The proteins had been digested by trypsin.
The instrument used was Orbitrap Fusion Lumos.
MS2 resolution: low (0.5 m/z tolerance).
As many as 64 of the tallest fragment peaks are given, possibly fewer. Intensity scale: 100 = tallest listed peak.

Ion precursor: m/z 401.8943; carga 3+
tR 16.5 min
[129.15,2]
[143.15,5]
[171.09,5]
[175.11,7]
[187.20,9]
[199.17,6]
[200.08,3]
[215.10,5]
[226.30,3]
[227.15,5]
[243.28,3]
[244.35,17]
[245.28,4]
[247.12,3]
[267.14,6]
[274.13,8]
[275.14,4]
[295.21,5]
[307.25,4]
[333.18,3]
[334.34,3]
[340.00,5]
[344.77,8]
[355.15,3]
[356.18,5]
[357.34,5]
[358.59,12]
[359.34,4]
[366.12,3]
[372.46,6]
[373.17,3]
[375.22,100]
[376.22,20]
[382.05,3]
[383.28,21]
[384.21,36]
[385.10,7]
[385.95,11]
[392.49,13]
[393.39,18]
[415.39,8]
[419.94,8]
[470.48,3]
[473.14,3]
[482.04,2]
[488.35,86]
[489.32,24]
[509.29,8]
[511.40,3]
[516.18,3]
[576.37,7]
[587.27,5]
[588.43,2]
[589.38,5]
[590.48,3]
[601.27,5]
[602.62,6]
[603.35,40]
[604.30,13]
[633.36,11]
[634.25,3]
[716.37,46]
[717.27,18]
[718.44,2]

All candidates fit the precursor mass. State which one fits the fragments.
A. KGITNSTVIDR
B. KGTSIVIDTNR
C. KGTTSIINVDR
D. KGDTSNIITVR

Best fit: D
Matched fragment ions of the b and y series: 4 for A, 7 for B, 3 for C and 12 for D.

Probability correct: 0.99
Assignments: 175.11 [y1], 274.13 [y2], 358.59 [b7²⁺ or y6²⁺], 375.22 [y3], 376.22 [y3+i], 384.21 [b4-H2O], 385.10 [b4-H2O+i], 415.39 [b8²⁺], 488.35 [y4], 603.35 [b6], 604.30 [b6+i], 716.37 [b7], 717.27 [b7+i]